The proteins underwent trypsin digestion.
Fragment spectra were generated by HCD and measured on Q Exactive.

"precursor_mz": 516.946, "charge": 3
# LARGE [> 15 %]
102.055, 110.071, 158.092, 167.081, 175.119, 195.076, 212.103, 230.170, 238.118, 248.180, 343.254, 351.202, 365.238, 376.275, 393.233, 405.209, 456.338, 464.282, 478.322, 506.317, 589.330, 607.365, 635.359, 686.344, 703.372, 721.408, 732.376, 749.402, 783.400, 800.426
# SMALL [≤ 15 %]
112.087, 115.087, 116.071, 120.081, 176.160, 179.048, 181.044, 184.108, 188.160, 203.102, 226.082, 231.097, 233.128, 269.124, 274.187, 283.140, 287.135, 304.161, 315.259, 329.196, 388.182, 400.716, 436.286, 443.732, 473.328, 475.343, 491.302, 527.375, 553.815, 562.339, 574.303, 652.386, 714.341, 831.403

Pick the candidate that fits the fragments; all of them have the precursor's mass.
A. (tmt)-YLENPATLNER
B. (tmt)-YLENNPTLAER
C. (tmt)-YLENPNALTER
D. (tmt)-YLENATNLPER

C, namely (tmt)-YLENPNALTER. b and y ion matches: 9 for A, 9 for B, 11 for C and 8 for D.

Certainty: 99%
Peak identities:
- 230.170: intact tag
- 393.233: b1
- 635.359: b3
- 175.119: y1
- 506.317: b2
- 749.402: b4
- 405.209: y3
- 589.330: y5
- 703.372: y6
- 212.103: internal NP
- 102.055: immonium E
- 365.238: a1
- 607.365: a3
- 158.092: y1-NH3
- 800.426: y7
- 478.322: a2
- 732.376: b4-NH3
- 783.400: y7-NH3
- 686.344: y6-NH3
- 721.408: a4
- 231.097: internal TE
- 388.182: y3-NH3
- 283.140: internal PNA
- 304.161: y2
- 184.108: internal NP-CO
- 287.135: y2-NH3
- 203.102: internal TE-CO
- 112.087: immonium R-NH3
- 400.716: y7^2+